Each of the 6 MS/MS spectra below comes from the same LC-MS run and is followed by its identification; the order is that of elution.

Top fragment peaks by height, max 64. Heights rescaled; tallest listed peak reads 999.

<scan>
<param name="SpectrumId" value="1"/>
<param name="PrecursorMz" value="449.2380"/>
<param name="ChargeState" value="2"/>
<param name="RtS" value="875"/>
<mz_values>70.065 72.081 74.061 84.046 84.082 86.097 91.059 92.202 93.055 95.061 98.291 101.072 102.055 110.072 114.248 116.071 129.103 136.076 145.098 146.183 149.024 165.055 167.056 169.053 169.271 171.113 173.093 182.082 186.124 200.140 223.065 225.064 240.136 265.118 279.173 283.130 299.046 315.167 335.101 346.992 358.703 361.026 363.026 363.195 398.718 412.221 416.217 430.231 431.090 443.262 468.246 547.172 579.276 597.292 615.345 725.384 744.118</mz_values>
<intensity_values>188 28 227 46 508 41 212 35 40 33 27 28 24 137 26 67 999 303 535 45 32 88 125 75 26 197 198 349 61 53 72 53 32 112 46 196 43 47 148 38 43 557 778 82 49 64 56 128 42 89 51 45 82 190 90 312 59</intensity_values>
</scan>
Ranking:
#1 TAKEGKTY (confidence 99%)
Fragment matches:
74.061 → a1
84.046 → immonium E-H2O
84.082 → immonium K-NH3
102.055 → immonium E
136.076 → immonium Y
145.098 → a2
173.093 → b2
182.082 → y1
265.118 → y2-H2O
283.130 → y2
315.167 → internal-KEG
358.703 → b7^2
363.195 → y6^2
398.718 → y7^2
412.221 → b4-H2O
416.217 → internal-EGKT
430.231 → b4
443.262 → internal-KEGK
468.246 → y4
579.276 → y5-H2O
597.292 → y5
615.345 → b6
725.384 → y6

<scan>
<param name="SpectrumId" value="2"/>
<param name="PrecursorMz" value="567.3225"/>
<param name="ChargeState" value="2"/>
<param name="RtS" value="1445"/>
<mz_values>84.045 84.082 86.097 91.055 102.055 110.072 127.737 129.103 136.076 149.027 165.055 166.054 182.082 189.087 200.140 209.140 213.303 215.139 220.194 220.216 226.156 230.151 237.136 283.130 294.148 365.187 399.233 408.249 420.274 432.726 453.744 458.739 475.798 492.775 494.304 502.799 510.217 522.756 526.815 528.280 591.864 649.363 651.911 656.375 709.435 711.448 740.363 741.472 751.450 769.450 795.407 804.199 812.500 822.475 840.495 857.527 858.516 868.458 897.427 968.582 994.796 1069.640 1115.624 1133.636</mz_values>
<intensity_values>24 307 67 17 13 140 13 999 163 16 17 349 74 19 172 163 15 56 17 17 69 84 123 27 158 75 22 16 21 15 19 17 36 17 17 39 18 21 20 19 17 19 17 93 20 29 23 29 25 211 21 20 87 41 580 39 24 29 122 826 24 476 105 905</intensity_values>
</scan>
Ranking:
#1 EIREKLAKM(+15.99) (confidence 99%)
Fragment matches:
84.045 → immonium E-H2O
84.082 → immonium K-NH3
86.097 → immonium L/I
102.055 → a1
166.054 → y1
215.139 → a2
230.151 → y2-CH4SO
294.148 → y2
365.187 → y3
399.233 → b3
475.798 → b8-H2O^2
502.799 → y8^2
528.280 → b4
656.375 → b5
751.450 → b6-H2O
769.450 → b6
812.500 → a7
822.475 → b7-H2O
840.495 → b7
968.582 → b8
1133.636 → precursor

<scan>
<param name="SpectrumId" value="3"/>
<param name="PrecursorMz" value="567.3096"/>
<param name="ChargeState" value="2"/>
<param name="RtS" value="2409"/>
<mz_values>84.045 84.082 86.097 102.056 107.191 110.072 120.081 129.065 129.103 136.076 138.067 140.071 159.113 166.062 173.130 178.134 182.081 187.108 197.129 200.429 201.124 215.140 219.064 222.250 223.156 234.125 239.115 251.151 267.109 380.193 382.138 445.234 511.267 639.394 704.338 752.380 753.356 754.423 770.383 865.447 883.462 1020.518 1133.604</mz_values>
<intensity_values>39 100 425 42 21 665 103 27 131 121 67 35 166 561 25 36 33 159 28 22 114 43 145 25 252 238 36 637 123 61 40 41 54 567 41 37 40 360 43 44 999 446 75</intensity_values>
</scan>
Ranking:
#1 IHEDTRHLL (confidence 99%)
Fragment matches:
84.045 → immonium E-H2O
86.097 → immonium L/I
102.056 → immonium E
110.072 → immonium H
223.156 → a2
239.115 → internal-HE-CO
251.151 → b2
267.109 → internal-HE
380.193 → b3
382.138 → internal-HED
639.394 → y5
752.380 → b6
754.423 → y6
865.447 → y7-H2O
883.462 → y7
1020.518 → y8
1133.604 → precursor

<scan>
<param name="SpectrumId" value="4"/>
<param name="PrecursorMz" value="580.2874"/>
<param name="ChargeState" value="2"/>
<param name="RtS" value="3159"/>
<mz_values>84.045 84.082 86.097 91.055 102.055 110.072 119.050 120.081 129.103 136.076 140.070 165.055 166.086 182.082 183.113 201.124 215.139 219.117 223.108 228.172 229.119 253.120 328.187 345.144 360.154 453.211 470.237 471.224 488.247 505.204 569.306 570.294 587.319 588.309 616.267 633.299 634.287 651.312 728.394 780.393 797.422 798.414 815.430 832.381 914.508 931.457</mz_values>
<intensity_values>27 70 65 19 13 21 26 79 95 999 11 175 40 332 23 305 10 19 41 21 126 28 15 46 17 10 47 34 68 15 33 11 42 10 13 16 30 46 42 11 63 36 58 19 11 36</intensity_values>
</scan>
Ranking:
#1 DIVKGTNSYY (confidence 99%)
Fragment matches:
84.082 → immonium K-NH3
86.097 → immonium L/I
136.076 → immonium Y
182.082 → y1
201.124 → a2
228.172 → internal-VK
229.119 → b2
328.187 → b3
345.144 → y2
360.154 → internal-GTNS
728.394 → b7
797.422 → b8-H2O
798.414 → b8-NH3
815.430 → b8
832.381 → y7
931.457 → y8

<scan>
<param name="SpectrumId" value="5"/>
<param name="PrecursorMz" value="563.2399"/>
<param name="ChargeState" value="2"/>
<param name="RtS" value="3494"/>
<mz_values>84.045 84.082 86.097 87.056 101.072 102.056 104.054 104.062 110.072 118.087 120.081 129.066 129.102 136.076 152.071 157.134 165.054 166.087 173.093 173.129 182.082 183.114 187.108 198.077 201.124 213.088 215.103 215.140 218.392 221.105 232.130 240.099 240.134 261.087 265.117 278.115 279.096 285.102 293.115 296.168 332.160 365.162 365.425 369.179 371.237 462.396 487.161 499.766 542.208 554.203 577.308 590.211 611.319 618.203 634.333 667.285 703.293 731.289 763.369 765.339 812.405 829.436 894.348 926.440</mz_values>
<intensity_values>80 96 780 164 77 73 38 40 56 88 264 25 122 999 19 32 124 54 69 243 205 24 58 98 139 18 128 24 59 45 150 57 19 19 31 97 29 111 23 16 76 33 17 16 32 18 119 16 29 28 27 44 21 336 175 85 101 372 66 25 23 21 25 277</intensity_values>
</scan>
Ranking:
#1 M(+15.99)HSDMIYNV (confidence 99%)
Fragment matches:
86.097 → immonium L/I
87.056 → immonium N
104.054 → immonium M
110.072 → immonium H
118.087 → y1
136.076 → immonium Y
215.103 → y2-NH3
221.105 → b2-CH4SO
232.130 → y2
278.115 → internal-YN
285.102 → b2
487.161 → b4
554.203 → b5-CH4SO
590.211 → a5
618.203 → b5
667.285 → b6-CH4SO
703.293 → a6
731.289 → b6
894.348 → b7

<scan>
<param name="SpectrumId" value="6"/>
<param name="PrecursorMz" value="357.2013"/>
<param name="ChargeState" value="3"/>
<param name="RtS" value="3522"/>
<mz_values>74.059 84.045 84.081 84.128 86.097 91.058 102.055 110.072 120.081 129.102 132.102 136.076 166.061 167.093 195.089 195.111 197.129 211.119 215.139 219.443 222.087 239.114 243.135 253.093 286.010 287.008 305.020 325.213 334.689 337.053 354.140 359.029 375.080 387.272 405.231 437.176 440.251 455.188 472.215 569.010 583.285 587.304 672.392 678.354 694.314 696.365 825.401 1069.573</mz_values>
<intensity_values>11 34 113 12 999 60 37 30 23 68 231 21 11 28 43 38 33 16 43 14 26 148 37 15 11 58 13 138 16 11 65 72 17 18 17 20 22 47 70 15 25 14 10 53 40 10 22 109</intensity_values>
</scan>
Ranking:
#1 THDTKIELL (confidence 99%)
Fragment matches:
74.059 → a1
84.045 → immonium E-H2O
84.081 → immonium K-NH3
86.097 → immonium L/I
102.055 → immonium E
110.072 → immonium H
132.102 → y1
211.119 → a2
215.139 → internal-IE-CO
239.114 → b2
243.135 → internal-IE
253.093 → internal-HD
354.140 → b3
437.176 → b4-H2O
455.188 → b4
583.285 → b5
678.354 → b6-H2O
696.365 → b6
825.401 → b7

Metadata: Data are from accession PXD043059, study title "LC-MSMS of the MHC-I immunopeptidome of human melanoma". The sample was taken from Homo sapiens. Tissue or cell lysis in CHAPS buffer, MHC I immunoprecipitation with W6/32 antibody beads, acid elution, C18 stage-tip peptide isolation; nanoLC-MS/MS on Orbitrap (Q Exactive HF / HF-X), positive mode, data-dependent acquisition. Conditions of this sample: extract: MHC class I immunoprecipitated peptides. Was there a digestion step? No, the peptides were measured without protease treatment.